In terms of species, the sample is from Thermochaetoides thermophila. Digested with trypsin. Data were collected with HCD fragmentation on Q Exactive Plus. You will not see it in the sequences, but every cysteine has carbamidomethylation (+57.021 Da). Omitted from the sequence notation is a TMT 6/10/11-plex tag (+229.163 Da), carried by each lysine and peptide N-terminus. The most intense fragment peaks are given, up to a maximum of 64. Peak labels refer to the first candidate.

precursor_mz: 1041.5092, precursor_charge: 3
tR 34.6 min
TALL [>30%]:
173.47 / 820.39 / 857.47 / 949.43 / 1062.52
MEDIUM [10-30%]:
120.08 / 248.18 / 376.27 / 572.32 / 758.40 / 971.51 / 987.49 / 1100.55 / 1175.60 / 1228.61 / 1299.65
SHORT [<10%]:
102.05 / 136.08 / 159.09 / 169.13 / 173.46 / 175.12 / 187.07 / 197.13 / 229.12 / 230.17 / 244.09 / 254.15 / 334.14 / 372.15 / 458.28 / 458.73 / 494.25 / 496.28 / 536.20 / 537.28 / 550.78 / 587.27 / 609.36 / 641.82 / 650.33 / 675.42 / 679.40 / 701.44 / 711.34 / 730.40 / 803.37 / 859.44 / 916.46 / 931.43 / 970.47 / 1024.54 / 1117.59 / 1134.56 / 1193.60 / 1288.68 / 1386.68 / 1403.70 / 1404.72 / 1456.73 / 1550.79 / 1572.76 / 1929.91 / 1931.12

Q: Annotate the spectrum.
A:
y1 +R: 175.12
y4 +NTF: 537.28
y7 +PGE: 820.39
y8 +E: 949.43
y9 +L: 1062.52
y10 +L: 1175.60
y11 +L: 1288.68
y12 +D: 1403.70
y13 +F: 1550.79
b2 +DI: 458.28
b3 +N: 572.32
b4 +W: 758.40
b5 +V: 857.47
b6 +N: 971.51
b7 +E: 1100.55
b8 +Q: 1228.61
b9 +A: 1299.65
b10 +S: 1386.68
y7-17: 803.37
b15-18: 1929.91
internal-GE: 187.07
internal-DL: 229.12
internal-NE: 244.09
internal-GEF: 334.14
internal-NEQ: 372.15
imm. E: 102.05
imm. F: 120.08
imm. W: 159.09
intact tag: 230.17

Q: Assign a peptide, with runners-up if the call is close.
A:
  DINWVNEQASGEFDLLLEPGENTFR	almost certain

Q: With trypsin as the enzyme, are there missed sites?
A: No missed sites.

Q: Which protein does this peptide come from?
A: Uncharacterized protein (CTHT_0024080, G0S549, Chaetomium thermophilum), residues 446 to 470.